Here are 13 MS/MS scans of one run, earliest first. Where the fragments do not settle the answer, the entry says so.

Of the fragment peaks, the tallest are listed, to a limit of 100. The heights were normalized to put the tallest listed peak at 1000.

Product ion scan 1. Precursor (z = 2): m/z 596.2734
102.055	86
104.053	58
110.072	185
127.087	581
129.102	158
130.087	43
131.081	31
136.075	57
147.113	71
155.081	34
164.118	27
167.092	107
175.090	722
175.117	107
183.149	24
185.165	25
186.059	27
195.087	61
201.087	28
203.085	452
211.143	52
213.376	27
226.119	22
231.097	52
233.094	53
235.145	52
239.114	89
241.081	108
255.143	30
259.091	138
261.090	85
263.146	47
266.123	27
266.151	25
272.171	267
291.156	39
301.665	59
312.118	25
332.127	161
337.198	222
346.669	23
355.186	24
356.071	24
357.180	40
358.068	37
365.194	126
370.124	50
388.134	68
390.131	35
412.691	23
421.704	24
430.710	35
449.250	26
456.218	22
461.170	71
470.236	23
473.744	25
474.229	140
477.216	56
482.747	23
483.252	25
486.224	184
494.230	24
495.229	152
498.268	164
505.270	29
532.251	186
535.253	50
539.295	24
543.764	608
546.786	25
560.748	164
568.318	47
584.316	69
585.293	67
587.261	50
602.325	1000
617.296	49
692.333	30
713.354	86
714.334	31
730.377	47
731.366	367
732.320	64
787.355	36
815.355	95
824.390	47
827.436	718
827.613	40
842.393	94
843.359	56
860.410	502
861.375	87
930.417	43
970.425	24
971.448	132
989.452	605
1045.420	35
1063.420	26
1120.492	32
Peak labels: 147.113 -> y1+ +K, 505.270 -> y4+ +SRD, 602.325 -> y5+ +P, 301.665 -> y5++, 731.366 -> y6+ +E, 860.410 -> y7+ +E, 430.710 -> y7++, 989.452 -> y8+ +E, 495.229 -> y8++, 1120.492 -> y9+ +M, 560.748 -> y9++, 203.085 -> b2+ +AM, 332.127 -> b3+ +E, 461.170 -> b4+ +E, 1045.420 -> b9+, 129.102 -> y1-H2O+, 130.087 -> y1-NH3+, 584.316 -> y5-H2O+, 585.293 -> y5-NH3+, 713.354 -> y6-H2O+, 714.334 -> y6-NH3+, 357.180 -> y6-H2O++, 842.393 -> y7-H2O+, 421.704 -> y7-H2O++, 971.448 -> y8-H2O+, 486.224 -> y8-H2O++, 175.090 -> a2+, 587.261 -> p-H2O++, 231.097 -> internal-EE-CO, 233.094 -> internal-ME-CO, 241.081 -> internal-EE-H2O, 259.091 -> internal-EE, 261.090 -> internal-ME, 370.124 -> internal-EEE-H2O, 388.134 -> internal-EEE, 390.131 -> internal-MEE, 456.218 -> internal-PSRD, 470.236 -> internal-EPSR, 102.055 -> imm(E), 104.053 -> imm(M)
Peptide: AMEEEPSRDK
Probability correct: 0.90
Other contenders: none close
PTMs: none
Observed mass: 1190.532 Da
Peptide ends: one end was not made by the enzyme
Residues whose order the peaks leave open: S7-D9

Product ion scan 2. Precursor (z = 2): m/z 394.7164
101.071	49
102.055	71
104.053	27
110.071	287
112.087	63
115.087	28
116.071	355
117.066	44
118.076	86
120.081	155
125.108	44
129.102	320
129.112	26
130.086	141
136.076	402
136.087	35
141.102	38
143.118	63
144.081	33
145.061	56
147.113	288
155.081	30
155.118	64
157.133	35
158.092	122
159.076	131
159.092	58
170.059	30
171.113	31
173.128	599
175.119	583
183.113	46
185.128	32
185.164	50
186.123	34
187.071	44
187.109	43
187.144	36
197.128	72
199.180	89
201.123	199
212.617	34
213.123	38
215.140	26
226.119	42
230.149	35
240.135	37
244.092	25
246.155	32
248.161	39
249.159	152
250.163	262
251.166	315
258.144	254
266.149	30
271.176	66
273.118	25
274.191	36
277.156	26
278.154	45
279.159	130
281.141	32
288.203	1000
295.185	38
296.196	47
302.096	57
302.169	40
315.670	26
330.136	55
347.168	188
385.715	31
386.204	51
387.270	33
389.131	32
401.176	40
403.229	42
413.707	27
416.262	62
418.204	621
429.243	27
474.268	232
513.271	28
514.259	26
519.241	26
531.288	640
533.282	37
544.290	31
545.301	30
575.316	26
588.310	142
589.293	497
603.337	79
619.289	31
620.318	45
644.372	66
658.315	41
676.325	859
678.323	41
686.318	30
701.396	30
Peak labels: 175.119 -> y1+ +R, 288.203 -> y2+ +L, 403.229 -> y3+ +S(fo), 531.288 -> y4+ +Q, 266.149 -> y4++, 588.310 -> y5+ +G, 701.396 -> y6+ +L, 201.123 -> b2+ +SL, 258.144 -> b3+ +G, 386.204 -> b4+ +Q, 158.092 -> y1-NH3+, 271.176 -> y2-NH3+, 514.259 -> y4-NH3+, 183.113 -> b2-H2O+, 240.135 -> b3-H2O+, 173.128 -> a2+, 230.149 -> a3+, 385.715 -> p-H2O++, 101.071 -> imm(Q), 112.087 -> imm(R-NH3), 129.112 -> imm(R)
Peptide: SLGQS(fo)LR
Probability correct: 0.50
Other contenders: ISGAGIDR - 0.30; SGLLAGDR - 0.05; VSAQEVR - 0.05
Observed mass: 787.418 Da

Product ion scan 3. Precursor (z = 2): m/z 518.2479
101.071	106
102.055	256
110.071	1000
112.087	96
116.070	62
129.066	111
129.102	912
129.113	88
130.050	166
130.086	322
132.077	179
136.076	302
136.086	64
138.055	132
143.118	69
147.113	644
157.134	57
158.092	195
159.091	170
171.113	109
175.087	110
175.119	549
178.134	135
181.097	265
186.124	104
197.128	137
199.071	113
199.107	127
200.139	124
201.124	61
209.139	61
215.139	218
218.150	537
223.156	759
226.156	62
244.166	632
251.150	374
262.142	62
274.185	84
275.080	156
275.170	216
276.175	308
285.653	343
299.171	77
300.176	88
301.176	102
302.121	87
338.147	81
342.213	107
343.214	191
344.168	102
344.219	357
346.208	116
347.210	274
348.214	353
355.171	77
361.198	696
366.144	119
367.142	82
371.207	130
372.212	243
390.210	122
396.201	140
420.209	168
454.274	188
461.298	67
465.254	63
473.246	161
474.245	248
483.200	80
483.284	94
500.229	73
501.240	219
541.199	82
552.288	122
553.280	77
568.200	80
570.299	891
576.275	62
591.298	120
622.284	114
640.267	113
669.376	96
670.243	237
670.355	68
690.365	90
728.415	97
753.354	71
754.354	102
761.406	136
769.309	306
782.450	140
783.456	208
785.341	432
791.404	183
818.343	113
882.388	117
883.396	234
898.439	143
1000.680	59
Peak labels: 147.113 -> y1+ +K, 218.150 -> y2+ +A, 420.209 -> y4+ +SD, 622.284 -> y5+ +W(ox), 785.341 -> y6+ +Y, 898.439 -> y7+ +I, 251.150 -> b2+ +HI, 818.343 -> b6+, 129.102 -> y1-H2O+, 130.086 -> y1-NH3+, 200.139 -> y2-H2O+, 201.124 -> y2-NH3+, 396.201 -> b3-H2O+, 223.156 -> a2+, 568.200 -> internal-YW(ox)SD, 110.071 -> imm(H), 136.076 -> imm(Y), 159.091 -> imm(W)
Peptide: HIYW(ox)SDAK
Probability correct: 0.75
Other contenders: none close
Observed mass: 1034.481 Da

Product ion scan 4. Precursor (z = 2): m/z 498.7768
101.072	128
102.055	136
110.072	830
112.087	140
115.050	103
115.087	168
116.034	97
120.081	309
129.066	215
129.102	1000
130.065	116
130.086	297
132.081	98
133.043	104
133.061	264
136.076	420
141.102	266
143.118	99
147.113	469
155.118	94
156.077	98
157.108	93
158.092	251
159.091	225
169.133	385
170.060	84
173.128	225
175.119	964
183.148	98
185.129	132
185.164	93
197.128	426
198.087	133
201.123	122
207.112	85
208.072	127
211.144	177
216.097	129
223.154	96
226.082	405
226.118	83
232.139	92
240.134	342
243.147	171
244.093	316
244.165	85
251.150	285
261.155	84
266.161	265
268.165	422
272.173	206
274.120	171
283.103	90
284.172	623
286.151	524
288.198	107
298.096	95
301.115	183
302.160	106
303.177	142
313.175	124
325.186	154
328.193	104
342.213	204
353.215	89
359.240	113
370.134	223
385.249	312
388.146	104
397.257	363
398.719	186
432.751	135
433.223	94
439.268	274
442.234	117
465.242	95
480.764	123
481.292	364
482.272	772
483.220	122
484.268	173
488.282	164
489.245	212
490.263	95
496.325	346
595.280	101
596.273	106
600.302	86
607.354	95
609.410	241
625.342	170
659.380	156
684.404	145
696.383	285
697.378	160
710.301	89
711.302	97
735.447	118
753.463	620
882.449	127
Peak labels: 147.113 -> y1+ +K, 284.172 -> y2+ +H, 397.257 -> y3+ +L, 496.325 -> y4+ +V, 609.410 -> y5+ +L, 753.463 -> y7+ +GS, 116.034 -> b1+ +(fo)-S, 244.093 -> b2+ +Q, 301.115 -> b3+ +G, 388.146 -> b4+ +S, 600.302 -> b6+ +LV, 129.102 -> y1-H2O+, 130.086 -> y1-NH3+, 266.161 -> y2-H2O+, 735.447 -> y7-H2O+, 432.751 -> y8-NH3++, 226.082 -> b2-H2O+, 283.103 -> b3-H2O+, 370.134 -> b4-H2O+, 483.220 -> b5-H2O+, 216.097 -> a2+, 490.263 -> p-NH3++, 101.072 -> imm(Q), 110.072 -> imm(H)
Peptide: (fo)-SQGSLVLHK
Probability correct: 0.90
Other contenders: none close
PTMs: formylation on the N-terminus
Observed mass: 995.539 Da
Residues whose order the peaks leave open: none

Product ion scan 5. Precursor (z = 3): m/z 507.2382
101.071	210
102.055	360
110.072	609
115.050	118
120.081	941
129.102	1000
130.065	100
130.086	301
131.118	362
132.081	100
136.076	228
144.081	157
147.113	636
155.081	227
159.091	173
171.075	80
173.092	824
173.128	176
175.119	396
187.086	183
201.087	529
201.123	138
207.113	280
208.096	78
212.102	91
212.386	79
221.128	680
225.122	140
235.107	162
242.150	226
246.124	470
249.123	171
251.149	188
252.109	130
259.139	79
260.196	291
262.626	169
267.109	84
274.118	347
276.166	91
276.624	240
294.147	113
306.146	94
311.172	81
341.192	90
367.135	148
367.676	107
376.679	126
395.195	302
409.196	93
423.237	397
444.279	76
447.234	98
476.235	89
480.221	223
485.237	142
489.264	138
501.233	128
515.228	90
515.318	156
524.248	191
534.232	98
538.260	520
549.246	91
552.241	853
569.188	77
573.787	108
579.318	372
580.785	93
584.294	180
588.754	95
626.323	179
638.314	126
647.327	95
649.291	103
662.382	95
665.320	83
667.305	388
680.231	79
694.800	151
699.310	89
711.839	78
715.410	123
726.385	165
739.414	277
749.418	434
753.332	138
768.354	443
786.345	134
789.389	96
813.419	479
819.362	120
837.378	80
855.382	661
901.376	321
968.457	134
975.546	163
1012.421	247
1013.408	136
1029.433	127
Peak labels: 175.119 -> y1+ +R, 276.166 -> y2+ +T, 423.237 -> y3+ +F, 538.260 -> y4+ +D, 667.305 -> y5+ +E, 768.354 -> y6+ +T, 855.382 -> y7+ +S, 968.457 -> y8+ +L, 208.096 -> b3++ +(fo)-KEE, 552.241 -> b4+ +H, 276.624 -> b4++, 665.320 -> b5+ +L, 376.679 -> b6++ +S, 549.246 -> b9++ +TED, 259.139 -> y2-NH3+, 649.291 -> y5-H2O+, 837.378 -> y7-H2O+, 534.232 -> b4-H2O+, 647.327 -> b5-H2O+, 367.676 -> b6-H2O++, 129.102 -> a1+, 524.248 -> a4+, 501.233 -> p-H2O+++, 102.055 -> imm(E), 110.072 -> imm(H), 120.081 -> imm(F)
Peptide: (fo)-KEEHLSTEDFTR
Probability correct: 0.25
Other contenders: K(fo)EEHLSTEDFTR - 0.10
Observed mass: 1518.693 Da

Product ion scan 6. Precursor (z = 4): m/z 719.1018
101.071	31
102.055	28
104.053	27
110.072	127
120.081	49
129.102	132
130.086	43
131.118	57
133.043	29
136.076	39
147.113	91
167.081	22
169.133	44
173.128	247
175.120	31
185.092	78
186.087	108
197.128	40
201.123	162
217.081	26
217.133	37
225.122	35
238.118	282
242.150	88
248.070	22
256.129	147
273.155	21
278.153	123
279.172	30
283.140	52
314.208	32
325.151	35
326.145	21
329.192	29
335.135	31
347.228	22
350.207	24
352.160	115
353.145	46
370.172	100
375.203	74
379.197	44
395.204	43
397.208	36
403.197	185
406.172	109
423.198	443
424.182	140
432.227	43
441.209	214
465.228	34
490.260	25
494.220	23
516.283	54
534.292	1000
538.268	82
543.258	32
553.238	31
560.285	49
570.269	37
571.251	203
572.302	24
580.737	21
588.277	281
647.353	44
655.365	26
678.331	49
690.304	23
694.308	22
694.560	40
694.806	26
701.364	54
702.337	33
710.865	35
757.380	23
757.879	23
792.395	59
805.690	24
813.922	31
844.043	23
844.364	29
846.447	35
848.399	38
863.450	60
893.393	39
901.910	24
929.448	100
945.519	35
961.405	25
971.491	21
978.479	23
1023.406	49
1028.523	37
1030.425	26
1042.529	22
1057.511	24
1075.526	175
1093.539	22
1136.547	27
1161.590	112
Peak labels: 147.113 -> y1+ +K, 347.228 -> y3+ +SI, 678.331 -> y6+ +SED, 863.450 -> y8+ +GK, 432.227 -> y8++, 978.479 -> y9+ +N(deam), 1075.526 -> y10+ +P, 538.268 -> y10++, 757.380 -> y14++, 813.922 -> y15++ +I, 971.491 -> y18++ +SEV, 1028.523 -> y19++ +N, 1136.547 -> y21++ +SE, 929.448 -> y25+++, 201.123 -> b2+ +SI, 314.208 -> b3+ +L, 129.102 -> y1-H2O+, 130.086 -> y1-NH3+, 395.204 -> y7-NH3++, 1057.511 -> y10-H2O+, 173.128 -> a2+, 101.071 -> imm(Q), 102.055 -> imm(E), 110.072 -> imm(H), 133.043 -> imm(C(cam)), 757.879 -> y14++ M+1
Peptide: SILQC(cam)SENSEVISHTIPN(deam)GKSEDSIK
Probability correct: 0.99
Other contenders: none close
PTMs: carbamidomethylation on C5 and deamidation on N18
Observed mass: 2872.378 Da
Residues whose order the peaks leave open: Q4-C5, S6-E7, S9-V11, S13-I16, G19-K20, S21-D23, S24-I25

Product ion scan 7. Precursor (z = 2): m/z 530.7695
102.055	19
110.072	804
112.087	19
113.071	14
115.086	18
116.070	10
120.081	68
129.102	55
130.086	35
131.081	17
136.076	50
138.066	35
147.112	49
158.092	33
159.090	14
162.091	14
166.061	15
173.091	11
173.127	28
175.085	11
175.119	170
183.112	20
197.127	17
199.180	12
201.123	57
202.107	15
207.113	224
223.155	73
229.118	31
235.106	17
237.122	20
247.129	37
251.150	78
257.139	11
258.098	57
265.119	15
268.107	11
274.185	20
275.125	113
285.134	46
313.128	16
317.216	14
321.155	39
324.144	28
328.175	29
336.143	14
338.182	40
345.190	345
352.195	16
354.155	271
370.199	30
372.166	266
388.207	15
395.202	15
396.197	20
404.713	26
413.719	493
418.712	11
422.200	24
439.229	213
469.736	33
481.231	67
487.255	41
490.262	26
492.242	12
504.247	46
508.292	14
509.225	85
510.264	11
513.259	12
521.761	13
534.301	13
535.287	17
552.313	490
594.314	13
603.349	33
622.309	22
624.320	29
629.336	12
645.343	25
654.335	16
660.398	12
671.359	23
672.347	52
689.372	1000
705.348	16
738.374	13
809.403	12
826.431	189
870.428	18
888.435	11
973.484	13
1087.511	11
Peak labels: 175.119 -> y1+ +R, 338.182 -> y2+ +Y, 439.229 -> y3+ +T, 552.313 -> y4+ +I, 689.372 -> y5+ +H, 345.190 -> y5++, 826.431 -> y6+ +H, 413.719 -> y6++, 487.255 -> y7++ +F, 235.106 -> b2+ +SF, 372.166 -> b3+ +H, 509.225 -> b4+ +H, 622.309 -> b5+ +I, 158.092 -> y1-NH3+, 321.155 -> y2-NH3+, 422.200 -> y3-NH3+, 534.301 -> y4-H2O+, 535.287 -> y4-NH3+, 671.359 -> y5-H2O+, 672.347 -> y5-NH3+, 809.403 -> y6-NH3+, 404.713 -> y6-H2O++, 354.155 -> b3-H2O+, 705.348 -> b6-H2O+, 207.113 -> a2+, 481.231 -> a4+, 594.314 -> a5+, 521.761 -> p-H2O++, 223.155 -> internal-HI-CO, 237.122 -> internal-TY-CO, 247.129 -> internal-HH-CO, 251.150 -> internal-HI, 257.139 -> internal-FH-CO, 265.119 -> internal-TY, 275.125 -> internal-HH, 285.134 -> internal-FH, 352.195 -> internal-HIT, 388.207 -> internal-HHI, 110.072 -> imm(H), 112.087 -> imm(R-NH3), 120.081 -> imm(F), 136.076 -> imm(Y)
Peptide: SFHHITYR
Probability correct: 0.99
Other contenders: none close
PTMs: none
Observed mass: 1059.524 Da
Peptide ends: one end was not made by the enzyme
Residues whose order the peaks leave open: none

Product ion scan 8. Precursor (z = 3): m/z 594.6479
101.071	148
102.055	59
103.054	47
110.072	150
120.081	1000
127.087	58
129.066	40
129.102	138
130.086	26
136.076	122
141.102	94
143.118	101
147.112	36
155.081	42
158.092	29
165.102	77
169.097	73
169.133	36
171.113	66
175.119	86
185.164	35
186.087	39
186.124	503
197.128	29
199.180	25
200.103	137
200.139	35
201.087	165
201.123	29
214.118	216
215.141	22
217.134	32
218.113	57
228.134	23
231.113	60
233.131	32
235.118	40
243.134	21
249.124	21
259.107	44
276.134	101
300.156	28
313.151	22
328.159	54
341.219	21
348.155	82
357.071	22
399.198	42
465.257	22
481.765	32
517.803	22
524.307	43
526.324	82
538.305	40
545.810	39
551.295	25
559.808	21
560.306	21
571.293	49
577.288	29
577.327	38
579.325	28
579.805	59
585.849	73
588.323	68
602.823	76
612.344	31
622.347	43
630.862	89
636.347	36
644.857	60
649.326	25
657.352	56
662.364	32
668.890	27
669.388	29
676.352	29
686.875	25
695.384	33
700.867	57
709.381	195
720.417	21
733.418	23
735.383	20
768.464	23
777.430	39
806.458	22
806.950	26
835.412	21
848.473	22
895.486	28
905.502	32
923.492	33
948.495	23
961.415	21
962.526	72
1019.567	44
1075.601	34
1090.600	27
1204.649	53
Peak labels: none
Peptide: unassigned
Observed mass: 1780.922 Da

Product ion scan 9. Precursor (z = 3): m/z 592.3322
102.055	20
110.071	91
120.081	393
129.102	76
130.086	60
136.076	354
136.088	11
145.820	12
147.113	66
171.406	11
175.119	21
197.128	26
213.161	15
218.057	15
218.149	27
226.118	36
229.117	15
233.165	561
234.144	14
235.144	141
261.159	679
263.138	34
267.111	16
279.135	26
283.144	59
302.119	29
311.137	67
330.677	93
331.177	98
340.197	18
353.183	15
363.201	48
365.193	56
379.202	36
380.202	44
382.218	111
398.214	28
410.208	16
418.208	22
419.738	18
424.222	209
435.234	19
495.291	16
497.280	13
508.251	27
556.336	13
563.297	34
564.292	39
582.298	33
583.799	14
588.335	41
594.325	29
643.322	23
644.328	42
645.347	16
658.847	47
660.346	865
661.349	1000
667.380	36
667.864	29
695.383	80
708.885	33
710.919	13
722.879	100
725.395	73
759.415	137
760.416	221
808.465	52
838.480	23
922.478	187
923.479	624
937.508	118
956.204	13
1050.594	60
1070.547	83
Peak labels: 147.113 -> y1+ +K, 218.149 -> y2+ +A, 588.335 -> y5+ +EQL, 725.395 -> y6+ +H, 363.201 -> y6++, 838.480 -> y7+ +I, 419.738 -> y7++, 398.214 -> b3+ +(fo)-VNR, 582.298 -> b5+ +PS, 695.383 -> b6+ +L, 808.465 -> b7+ +L, 937.508 -> b8+ +E, 1050.594 -> b9+ +I, 594.325 -> b10++ +H, 658.847 -> b11++ +E, 722.879 -> b12++ +Q, 129.102 -> y1-H2O+, 130.086 -> y1-NH3+, 380.202 -> b3-H2O+, 564.292 -> b5-H2O+, 102.055 -> imm(E), 110.071 -> imm(H)
Peptide: (fo)-VNRPSLLEIHEQLAK
Probability correct: 0.30
Other contenders: none close
Observed mass: 1773.975 Da

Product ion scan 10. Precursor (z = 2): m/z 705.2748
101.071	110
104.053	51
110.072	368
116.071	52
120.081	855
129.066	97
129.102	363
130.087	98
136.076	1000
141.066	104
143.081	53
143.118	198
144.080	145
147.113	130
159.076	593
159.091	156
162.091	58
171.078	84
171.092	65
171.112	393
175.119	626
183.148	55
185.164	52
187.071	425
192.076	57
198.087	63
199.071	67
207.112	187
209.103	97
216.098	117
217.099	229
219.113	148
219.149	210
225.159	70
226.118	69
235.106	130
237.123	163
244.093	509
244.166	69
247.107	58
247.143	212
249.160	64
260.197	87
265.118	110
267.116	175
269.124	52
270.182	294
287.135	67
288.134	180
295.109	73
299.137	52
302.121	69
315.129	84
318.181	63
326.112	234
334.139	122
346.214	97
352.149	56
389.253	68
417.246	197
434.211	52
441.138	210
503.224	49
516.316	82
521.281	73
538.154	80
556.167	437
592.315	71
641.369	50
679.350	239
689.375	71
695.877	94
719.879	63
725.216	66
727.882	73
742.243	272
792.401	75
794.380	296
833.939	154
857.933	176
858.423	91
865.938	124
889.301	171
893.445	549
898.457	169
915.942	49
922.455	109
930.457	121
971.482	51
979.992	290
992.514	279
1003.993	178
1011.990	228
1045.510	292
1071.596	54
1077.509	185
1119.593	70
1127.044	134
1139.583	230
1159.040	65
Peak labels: 175.119 -> y1+ +R, 326.112 -> y2+ +C(triox), 441.138 -> y3+ +D, 556.167 -> y4+ +D, 742.243 -> y5+ +W, 889.301 -> y6+ +F, 235.106 -> b2+ +FS, 538.154 -> y4-H2O+, 725.216 -> y5-NH3+, 217.099 -> b2-H2O+, 288.134 -> b3-H2O+, 503.224 -> b5-H2O+, 207.112 -> a2+, 269.124 -> internal-ASQ-H2O, 287.135 -> internal-ASQ, 101.071 -> imm(Q), 120.081 -> imm(F), 159.091 -> imm(W)
Peptide: FSASQFWDDC(triox)R
Probability correct: 0.90
Other contenders: none close
PTMs: trioxidation on C10
Observed mass: 1408.535 Da
Residues whose order the peaks leave open: F1-S2, A3-Q5

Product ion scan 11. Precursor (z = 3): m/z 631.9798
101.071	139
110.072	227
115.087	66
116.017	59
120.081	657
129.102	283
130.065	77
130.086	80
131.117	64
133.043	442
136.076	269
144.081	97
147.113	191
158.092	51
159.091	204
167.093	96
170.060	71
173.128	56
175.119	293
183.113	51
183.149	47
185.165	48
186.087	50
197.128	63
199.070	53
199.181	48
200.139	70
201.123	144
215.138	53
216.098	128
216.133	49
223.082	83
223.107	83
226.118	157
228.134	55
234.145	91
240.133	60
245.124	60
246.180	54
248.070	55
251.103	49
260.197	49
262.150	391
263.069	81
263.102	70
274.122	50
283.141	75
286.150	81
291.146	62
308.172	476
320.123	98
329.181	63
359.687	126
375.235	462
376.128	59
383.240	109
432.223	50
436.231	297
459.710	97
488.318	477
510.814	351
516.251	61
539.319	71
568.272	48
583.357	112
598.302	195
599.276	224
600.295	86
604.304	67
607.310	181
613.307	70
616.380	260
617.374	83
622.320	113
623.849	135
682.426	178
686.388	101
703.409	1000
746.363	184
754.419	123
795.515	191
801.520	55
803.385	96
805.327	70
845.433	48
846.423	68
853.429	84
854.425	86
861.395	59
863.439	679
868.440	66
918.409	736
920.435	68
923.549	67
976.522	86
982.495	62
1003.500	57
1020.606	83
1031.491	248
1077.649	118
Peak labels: 175.119 -> y1+ +R, 262.150 -> y2+ +S, 375.235 -> y3+ +L, 488.318 -> y4+ +L, 616.380 -> y5+ +Q, 703.409 -> y6+ +S, 863.439 -> y7+ +C(cam), 432.223 -> y7++, 976.522 -> y8+ +L, 308.172 -> b2+ +IH(cam), 436.231 -> b3+ +Q, 746.363 -> b5+ +YF, 803.385 -> b6+ +G, 918.409 -> b7+ +D, 459.710 -> b7++, 1031.491 -> b8+ +L, 516.251 -> b8++, 158.092 -> y1-NH3+, 245.124 -> y2-NH3+, 686.388 -> y6-NH3+, 845.433 -> y7-H2O+, 291.146 -> b4-H2O++, 1003.500 -> a8+, 173.128 -> internal-LS-CO, 183.113 -> internal-LS-H2O, 201.123 -> internal-LS, 216.098 -> internal-SQ, 248.070 -> internal-C(cam)S, 274.122 -> internal-LC(cam), 320.123 -> internal-FGD, 329.181 -> internal-SQL, 376.128 -> internal-C(cam)SQ, 101.071 -> imm(Q), 110.072 -> imm(H), 120.081 -> imm(F), 133.043 -> imm(C(cam)), 136.076 -> imm(Y)
Peptide: IH(cam)QYFGDLC(cam)SQLLSR
Probability correct: 0.65
Other contenders: (cam)-IHQYFGDLC(cam)SQLLSR - 0.05
Observed mass: 1892.918 Da

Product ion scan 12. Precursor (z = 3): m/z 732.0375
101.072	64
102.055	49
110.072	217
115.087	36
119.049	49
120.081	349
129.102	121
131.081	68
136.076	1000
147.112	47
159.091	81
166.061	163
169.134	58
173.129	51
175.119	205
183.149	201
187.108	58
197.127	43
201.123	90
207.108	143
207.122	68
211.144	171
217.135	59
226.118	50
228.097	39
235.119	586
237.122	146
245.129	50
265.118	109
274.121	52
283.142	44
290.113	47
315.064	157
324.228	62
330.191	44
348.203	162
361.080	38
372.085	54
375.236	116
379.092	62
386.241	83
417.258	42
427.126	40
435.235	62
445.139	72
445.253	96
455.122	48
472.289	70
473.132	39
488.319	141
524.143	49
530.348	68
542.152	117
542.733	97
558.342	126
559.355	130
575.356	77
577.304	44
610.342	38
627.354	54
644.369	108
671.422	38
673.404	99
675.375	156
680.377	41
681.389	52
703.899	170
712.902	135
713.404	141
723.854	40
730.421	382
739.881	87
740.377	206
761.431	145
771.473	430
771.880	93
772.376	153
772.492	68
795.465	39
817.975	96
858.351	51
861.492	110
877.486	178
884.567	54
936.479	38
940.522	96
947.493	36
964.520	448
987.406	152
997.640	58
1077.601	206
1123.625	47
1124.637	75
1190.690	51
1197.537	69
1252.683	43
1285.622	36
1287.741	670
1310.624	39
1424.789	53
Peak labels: 175.119 -> y1+ +R, 375.236 -> y3+ +TV, 488.319 -> y4+ +L, 559.355 -> y5+ +A, 673.404 -> y6+ +N, 730.421 -> y7+ +G, 877.486 -> y8+ +F, 964.520 -> y9+ +S, 1077.601 -> y10+ +I, 1190.690 -> y11+ +I, 1287.741 -> y12+ +P, 644.369 -> y12++, 1424.789 -> y13+ +H, 712.902 -> y13++, 761.431 -> y14++ +P, 817.975 -> y15++ +L, 861.492 -> y16++ +S, 940.522 -> y18++ +GT, 627.354 -> y18+++, 315.064 -> b2+ +YC(triox), 372.085 -> b3+ +G, 473.132 -> b4+ +T, 947.493 -> y9-NH3+, 703.899 -> y13-H2O++, 455.122 -> b4-H2O+, 542.152 -> b5-H2O+, 445.139 -> a4+, 173.129 -> internal-SL-CO, 183.149 -> internal-LP-CO, 201.123 -> internal-SL, 207.122 -> internal-PH-CO, 211.144 -> internal-LP, 235.119 -> internal-PH, 324.228 -> internal-PII, 348.203 -> internal-LPH, 435.235 -> internal-SLPH, 445.253 -> internal-LPHP, 558.342 -> internal-PHPII, 110.072 -> imm(H), 120.081 -> imm(F), 136.076 -> imm(Y), 713.404 -> y13++ M+1
Peptide: YC(triox)GTSLPHPIISFGNALTVR
Probability correct: 0.90
Other contenders: none close
PTMs: trioxidation on C2
Observed mass: 2193.091 Da
Residues whose order the peaks leave open: Y1-C2, T18-V19

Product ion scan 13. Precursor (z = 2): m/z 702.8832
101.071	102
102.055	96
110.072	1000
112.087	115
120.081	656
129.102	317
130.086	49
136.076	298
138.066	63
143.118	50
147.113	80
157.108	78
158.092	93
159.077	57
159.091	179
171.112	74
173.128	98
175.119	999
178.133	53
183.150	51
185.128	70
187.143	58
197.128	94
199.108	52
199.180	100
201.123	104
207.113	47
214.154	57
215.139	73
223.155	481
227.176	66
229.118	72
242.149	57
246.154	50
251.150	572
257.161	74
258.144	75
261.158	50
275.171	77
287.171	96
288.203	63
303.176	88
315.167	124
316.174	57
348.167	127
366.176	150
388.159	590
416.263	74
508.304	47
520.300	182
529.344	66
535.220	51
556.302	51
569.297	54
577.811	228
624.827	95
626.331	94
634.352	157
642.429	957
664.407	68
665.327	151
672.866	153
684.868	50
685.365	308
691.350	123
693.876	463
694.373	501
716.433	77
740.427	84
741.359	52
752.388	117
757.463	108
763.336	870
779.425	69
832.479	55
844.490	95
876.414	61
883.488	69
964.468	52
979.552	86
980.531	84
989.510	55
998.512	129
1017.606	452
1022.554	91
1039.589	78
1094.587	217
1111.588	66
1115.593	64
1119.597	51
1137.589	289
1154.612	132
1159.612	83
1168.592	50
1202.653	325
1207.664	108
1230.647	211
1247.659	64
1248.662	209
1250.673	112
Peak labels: 175.119 -> y1+ +R, 246.154 -> y2+ +A, 303.176 -> y3+ +G, 416.263 -> y4+ +L, 529.344 -> y5+ +L, 642.429 -> y6+ +I, 757.463 -> y7+ +D, 1017.606 -> y9+ +FL, 1154.612 -> y10+ +D(na), 577.811 -> y10++, 634.352 -> y11++ +L, 251.150 -> b2+ +HL, 388.159 -> b3+ +D(na), 535.220 -> b4+ +F, 763.336 -> b6+ +LD, 876.414 -> b7+ +I, 989.510 -> b8+ +L, 1159.612 -> b10+ +LG, 1230.647 -> b11+ +A, 157.108 -> y1-H2O+, 158.092 -> y1-NH3+, 740.427 -> y7-NH3+, 1137.589 -> y10-NH3+, 569.297 -> y10-NH3++, 1250.673 -> y11-NH3+, 223.155 -> a2+, 1202.653 -> a11+, 693.876 -> p-H2O++, 694.373 -> p-NH3++, 143.118 -> internal-LG-CO, 171.112 -> internal-LG, 199.180 -> internal-IL-CO, 201.123 -> internal-LD-CO, 227.176 -> internal-IL, 229.118 -> internal-LD, 242.149 -> internal-LGA, 261.158 -> internal-FL, 110.072 -> imm(H), 112.087 -> imm(R-NH3), 120.081 -> imm(F)
Peptide: HLDFLDILLGAR plus a sodium ion in place of a proton (+21.982 Da), site not determined
Probability correct: 0.90
Other contenders: none close
Observed mass: 1403.752 Da

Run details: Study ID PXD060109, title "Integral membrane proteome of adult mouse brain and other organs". Species of origin: Mus musculus. Label-free quantitative proteomics of integral membrane fractions from brain and other organs of adult wild-type mice, used to compare the abundance of calcium transport systems (PMCA, NCX, SERCA) across tissues. There is one run per tissue. Enzyme used for proteolysis: trypsin.